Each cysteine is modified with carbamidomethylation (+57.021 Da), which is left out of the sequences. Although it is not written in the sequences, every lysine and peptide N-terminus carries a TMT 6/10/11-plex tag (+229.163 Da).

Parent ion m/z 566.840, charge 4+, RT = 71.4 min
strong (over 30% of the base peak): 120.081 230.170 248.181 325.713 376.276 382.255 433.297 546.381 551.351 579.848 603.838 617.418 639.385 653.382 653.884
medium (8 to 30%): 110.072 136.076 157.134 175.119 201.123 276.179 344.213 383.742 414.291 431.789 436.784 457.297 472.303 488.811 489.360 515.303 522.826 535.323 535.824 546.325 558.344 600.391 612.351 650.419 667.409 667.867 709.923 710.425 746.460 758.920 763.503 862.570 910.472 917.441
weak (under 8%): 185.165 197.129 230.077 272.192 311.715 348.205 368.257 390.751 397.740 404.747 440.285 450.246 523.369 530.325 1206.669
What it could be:
1. IAHVLVNDDQLSLAIGK - almost certain, 99%
Modified residues: only the fixed ones
Chemical formula: C96[13C]8H176N24[15N]2O29
Annotated peaks:
110.072	H immonium
201.123	internal-LS
230.077	internal-ND
230.170	whole tag
276.179	b3(2+)
325.713	b4(2+)
376.276	y1
382.255	b5(2+)
414.291	b2
431.789	b6(2+)
433.297	y2
457.297	y7-17(2+)
488.811	b7(2+)
546.325	b8(2+)
546.381	y3
551.351	b3
600.391	y4-17
603.838	b9(2+)
617.418	y4
650.419	b4
667.867	b10(2+)
758.920	b12-18(2+)
763.503	b5
862.570	b6
1206.669	b9

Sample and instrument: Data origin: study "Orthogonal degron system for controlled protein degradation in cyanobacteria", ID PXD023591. The material is from Synechococcus elongatus PCC 7942 = FACHB-805. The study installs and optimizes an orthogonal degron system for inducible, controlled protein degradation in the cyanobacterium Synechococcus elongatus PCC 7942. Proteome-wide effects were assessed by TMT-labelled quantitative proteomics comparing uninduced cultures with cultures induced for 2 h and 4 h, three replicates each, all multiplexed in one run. Conditions of this sample: strain: PCC 7942; method: TMT labelling, nanoLC-MS/MS Q Exactive HF-X, HCD DDA; mixed conditions: uninduced, 2 h induced, 4 h induced degron system (3 replicates each). Proteins were digested with trypsin.